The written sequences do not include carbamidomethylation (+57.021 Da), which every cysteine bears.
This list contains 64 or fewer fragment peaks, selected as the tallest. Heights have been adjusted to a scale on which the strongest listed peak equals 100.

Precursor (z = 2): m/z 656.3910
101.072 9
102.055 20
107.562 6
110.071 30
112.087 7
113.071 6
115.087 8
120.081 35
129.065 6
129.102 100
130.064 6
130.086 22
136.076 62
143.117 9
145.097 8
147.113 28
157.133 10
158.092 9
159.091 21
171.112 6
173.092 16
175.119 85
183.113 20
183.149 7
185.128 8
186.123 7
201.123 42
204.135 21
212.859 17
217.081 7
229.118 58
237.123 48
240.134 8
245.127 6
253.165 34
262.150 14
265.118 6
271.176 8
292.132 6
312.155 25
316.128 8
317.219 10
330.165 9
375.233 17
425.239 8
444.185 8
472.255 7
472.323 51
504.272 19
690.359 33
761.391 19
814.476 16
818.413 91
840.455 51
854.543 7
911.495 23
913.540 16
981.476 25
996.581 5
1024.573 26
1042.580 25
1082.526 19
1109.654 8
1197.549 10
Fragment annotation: [(175.119, "y1 +R"), (472.323, "y4 +AIL"), (814.476, "y7 +NLD"), (913.540, "y8 +V"), (1042.580, "y9 +E"), (840.455, "b7"), (911.495, "b8 +A"), (1024.573, "b9 +I"), (158.092, "y1-NH3"), (271.176, "y2-NH3"), (253.165, "b2-NH3"), (504.272, "b9-NH3++"), (996.581, "a9"), (102.055, "Imm-E"), (112.087, "Imm-R-NH3")]
First choice: LREVNLDAILR
Match confidence: 0.99
Other candidates: none found
Mods: none
Matched intensity: 29%
Bonds covered: 7 of 10
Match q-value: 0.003
From protein: NAD(P)-dependent dehydrogenase, short-chain alcohol dehydrogenase family (SAMN04488557_4139, A0A1I7NWY7)
Position in protein: 110-120

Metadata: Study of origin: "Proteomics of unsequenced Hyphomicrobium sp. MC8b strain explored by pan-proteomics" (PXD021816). This one is from Hyphomicrobium sp. MC8b. Experimental condition: strain: MC8b; material: cells; medium: mineral minimal medium; time: exponential phase; genome: PRJEB40967. The peptides come from proteins digested with trypsin. The instrument in this experiment was Q Exactive HF.